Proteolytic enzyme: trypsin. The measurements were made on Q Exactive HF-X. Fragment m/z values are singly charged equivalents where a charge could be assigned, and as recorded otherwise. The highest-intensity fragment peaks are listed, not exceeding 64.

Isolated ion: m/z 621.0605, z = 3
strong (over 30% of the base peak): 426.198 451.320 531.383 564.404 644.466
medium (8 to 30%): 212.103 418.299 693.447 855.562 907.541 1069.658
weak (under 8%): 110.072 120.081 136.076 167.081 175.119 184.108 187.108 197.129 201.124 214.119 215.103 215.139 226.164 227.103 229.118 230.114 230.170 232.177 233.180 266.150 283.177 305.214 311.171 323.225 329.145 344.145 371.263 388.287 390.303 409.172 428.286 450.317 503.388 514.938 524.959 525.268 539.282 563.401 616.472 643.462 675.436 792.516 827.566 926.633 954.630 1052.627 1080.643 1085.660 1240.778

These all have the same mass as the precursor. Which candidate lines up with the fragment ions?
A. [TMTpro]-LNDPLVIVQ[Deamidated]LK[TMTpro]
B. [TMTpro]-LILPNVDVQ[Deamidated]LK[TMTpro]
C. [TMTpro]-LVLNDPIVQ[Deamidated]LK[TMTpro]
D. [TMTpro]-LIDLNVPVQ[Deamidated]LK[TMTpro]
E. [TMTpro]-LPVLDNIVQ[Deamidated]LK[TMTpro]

B, i.e. [TMTpro]-LILPNVDVQ[Deamidated]LK[TMTpro]. b and y ions matched in the spectrum: 7 for A, 12 for B, 7 for C, 8 for D and 7 for E.

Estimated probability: 99%
Identified fragments: y(1) +K[TMTpro] = 451.320, y(1)++ = 226.164, y(2) +L = 564.404, y(3) +Q[Deamidated] = 693.447, y(4) +V = 792.516, y(5) +D = 907.541, b(1) +[TMTpro]-L = 418.299, b(2) +I = 531.383, b(3) +L = 644.466, b(5) +PN = 855.562, b(6) +V = 954.630, b(7) +D = 1069.658, y(3)-H2O = 675.436, b(7)-NH3 = 1052.627, a(1) = 390.303, a(2) = 503.388, a(3) = 616.472, a(5) = 827.566, a(6) = 926.633, int. PN-CO = 184.108, int. VD-CO = 187.108, int. VQ[Deamidated]-CO = 201.124, int. PN = 212.103, int. NV = 214.119, int. VD = 215.103, int. VQ[Deamidated] = 229.118, int. PNV = 311.171, int. NVD = 329.145, int. DVQ[Deamidated] = 344.145, int. PNVD = 426.198, int. PNVDV = 525.268, cleaved tag = 305.214